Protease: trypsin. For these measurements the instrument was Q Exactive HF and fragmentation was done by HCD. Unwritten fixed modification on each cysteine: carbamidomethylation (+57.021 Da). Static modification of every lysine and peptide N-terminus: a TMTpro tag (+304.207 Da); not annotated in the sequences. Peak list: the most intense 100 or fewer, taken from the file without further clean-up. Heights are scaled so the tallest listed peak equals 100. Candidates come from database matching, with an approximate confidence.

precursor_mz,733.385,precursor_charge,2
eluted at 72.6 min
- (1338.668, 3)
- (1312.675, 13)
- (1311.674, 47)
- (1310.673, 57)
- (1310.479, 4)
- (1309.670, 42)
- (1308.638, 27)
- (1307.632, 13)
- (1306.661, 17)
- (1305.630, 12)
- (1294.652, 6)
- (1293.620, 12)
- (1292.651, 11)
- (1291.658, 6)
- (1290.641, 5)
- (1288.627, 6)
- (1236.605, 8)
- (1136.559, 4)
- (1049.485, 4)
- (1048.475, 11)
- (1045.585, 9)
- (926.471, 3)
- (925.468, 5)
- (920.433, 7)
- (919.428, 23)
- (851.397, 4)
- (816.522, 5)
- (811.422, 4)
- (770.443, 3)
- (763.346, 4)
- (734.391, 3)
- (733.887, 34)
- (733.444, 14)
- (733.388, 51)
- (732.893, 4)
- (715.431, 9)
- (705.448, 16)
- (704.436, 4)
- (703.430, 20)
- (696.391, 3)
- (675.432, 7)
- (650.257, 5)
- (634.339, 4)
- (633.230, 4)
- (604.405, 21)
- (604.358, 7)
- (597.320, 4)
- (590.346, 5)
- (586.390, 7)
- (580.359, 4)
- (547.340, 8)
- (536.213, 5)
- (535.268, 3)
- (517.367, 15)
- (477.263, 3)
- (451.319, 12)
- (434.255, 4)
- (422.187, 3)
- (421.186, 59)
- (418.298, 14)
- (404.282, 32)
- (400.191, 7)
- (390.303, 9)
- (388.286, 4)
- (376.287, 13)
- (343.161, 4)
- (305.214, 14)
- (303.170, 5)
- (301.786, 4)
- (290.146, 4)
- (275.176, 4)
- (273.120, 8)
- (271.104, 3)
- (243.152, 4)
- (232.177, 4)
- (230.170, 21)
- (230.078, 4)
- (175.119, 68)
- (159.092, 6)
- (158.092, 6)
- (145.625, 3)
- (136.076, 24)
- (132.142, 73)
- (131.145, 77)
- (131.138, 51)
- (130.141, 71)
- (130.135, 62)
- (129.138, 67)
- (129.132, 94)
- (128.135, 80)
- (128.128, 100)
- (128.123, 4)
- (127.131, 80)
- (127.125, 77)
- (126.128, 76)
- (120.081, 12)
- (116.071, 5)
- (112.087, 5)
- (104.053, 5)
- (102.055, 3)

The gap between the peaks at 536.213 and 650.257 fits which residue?
Observed 114.044, residue mass 114.043, matched to asparagine (N).

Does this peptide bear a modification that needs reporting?
None to report.

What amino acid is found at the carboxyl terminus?
Arginine (R)

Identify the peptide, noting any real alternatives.
LEGVINDMDR 99%

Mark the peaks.
102.06 (immonium E); 104.05 (immonium M); 112.09 (immonium R-17); 126.13 (tag reporter); 127.13 (tag reporter); 127.13 (tag reporter); 128.12 (tag reporter); 128.13 (tag reporter); 128.14 (tag reporter); 129.13 (tag reporter); 129.14 (tag reporter); 130.14 (tag reporter); 130.14 (tag reporter); 131.14 (tag reporter); 131.15 (tag reporter); 132.14 (tag reporter); 158.09 (y1-17); 175.12 (y1); 273.12 (y2-17); 290.15 (y2); 305.21 (tag ion); 343.16 (IND internal); 390.30 (a1); 418.30 (b1); 421.19 (y3); 422.19 (y3+i); 536.21 (y4); 547.34 (b2); 604.36 (b3); 633.23 (y5-17); 650.26 (y5); 675.43 (a4); 703.43 (b4); 704.44 (b4+i); 733.39 (p(2+)); 733.89 (p(2+)+i); 734.39 (p(2+)+2i); 763.35 (y6); 816.52 (b5); 919.43 (y8); 920.43 (y8+i); 1045.59 (b7); 1048.48 (y9); 1049.49 (y9+i); 1291.66 (b9)

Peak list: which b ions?
b1, b2, b3, b4, b5, b7 and b9.